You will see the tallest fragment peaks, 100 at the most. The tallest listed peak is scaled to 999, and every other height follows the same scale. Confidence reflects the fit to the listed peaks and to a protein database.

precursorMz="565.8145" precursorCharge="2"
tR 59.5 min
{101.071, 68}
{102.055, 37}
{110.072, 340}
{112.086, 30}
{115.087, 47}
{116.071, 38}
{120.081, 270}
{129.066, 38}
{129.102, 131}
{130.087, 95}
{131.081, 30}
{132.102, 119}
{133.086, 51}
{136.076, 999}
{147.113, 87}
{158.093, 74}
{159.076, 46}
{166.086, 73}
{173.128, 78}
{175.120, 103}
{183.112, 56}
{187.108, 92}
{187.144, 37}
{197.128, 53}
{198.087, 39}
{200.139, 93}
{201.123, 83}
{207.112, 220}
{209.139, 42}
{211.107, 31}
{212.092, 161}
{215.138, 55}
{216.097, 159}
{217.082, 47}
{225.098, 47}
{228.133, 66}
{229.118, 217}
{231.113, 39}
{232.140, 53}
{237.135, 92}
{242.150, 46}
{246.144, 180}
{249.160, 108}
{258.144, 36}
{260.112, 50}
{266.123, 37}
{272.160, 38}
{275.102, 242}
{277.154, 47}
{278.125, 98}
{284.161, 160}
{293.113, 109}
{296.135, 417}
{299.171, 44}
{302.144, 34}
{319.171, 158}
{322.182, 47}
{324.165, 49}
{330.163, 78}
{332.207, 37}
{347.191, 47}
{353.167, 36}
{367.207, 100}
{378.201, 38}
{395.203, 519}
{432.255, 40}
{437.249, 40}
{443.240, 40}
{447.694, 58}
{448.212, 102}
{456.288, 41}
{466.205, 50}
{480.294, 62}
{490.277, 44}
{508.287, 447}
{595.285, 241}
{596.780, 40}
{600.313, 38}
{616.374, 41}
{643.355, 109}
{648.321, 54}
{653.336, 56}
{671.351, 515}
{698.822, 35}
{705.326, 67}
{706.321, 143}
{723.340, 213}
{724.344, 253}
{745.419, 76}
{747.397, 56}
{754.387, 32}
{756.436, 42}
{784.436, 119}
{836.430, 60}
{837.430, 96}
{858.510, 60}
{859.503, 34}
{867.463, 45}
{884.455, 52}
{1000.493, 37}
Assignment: ASHVLYITNL - 99%
Modified residues: none | Share of listed intensity explained: 52% | Cleavages seen: 8 of 9 | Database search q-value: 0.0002 | Organism: Drosophila melanogaster | Termini: one end was not made by the enzyme | Order taken from the database: A1-S2
Fragment ions: y1 132.102; y2 246.144; y3 347.191; b2 159.076; b3 296.135; b4 395.203; b5 508.287; b6 671.351; b7 784.436; b8++ 443.240; y2-H2O 228.133; y2-NH3 229.118; y3-NH3 330.163; b3-H2O 278.125; b5-H2O 490.277; b6-H2O 653.336; a2 131.081; a4 367.207; a5 480.294; a6 643.355; a7 756.436; internal IT-CO 187.144; internal IT-H2O 197.128; internal TN-H2O 198.087; internal HV-CO 209.139; internal IT 215.138; internal TN 216.097; internal SH 225.098; internal HV 237.135; internal LY-CO 249.160; internal LY 277.154; internal SHV 324.165; internal YIT 378.201; internal SHVL 437.249; Imm-H 110.072; Imm-Y 136.076

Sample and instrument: Material from Drosophila melanogaster was analysed. Peptides were produced with trypsin as the protease. Mass spectrometer Q Exactive, fragmentation HCD.